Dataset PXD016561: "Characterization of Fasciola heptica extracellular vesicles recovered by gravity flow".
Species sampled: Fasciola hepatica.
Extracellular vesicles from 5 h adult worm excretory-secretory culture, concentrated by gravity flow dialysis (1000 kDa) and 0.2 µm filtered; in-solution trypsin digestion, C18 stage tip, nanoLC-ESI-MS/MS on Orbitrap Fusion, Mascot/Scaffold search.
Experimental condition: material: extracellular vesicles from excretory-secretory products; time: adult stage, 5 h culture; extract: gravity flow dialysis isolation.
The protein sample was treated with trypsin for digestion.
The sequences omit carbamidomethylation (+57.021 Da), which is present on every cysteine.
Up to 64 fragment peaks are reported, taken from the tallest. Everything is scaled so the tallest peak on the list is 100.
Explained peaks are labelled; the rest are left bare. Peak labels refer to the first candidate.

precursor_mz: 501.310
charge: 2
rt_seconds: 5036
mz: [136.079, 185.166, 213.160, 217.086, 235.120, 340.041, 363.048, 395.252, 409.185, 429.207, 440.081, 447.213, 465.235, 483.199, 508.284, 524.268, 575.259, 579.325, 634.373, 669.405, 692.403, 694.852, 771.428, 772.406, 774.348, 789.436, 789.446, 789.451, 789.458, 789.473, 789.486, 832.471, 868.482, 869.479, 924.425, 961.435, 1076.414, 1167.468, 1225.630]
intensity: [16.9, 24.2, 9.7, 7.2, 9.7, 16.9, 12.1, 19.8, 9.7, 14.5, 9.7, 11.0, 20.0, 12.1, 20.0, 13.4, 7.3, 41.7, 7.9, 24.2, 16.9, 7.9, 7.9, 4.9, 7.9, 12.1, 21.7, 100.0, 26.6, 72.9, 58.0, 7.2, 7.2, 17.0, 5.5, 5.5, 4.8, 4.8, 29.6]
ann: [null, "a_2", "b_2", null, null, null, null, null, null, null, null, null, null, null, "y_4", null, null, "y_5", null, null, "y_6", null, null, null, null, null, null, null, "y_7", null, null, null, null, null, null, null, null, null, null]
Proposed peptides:
1. LVPLAYGIR 99%
Modified residues: none; Theoretical neutral mass: 1000.6070 Da; Intensity explained: 19%; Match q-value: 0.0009; Source protein: Eukaryotic translation elongation factor 1 beta 2 (D915_007475, A0A4E0R664); Protein positions: 179-187; Species: Fasciola hepatica; Observed mass: 1000.605 Da; Residues the ladder does not order: L1-V2, Y6-R9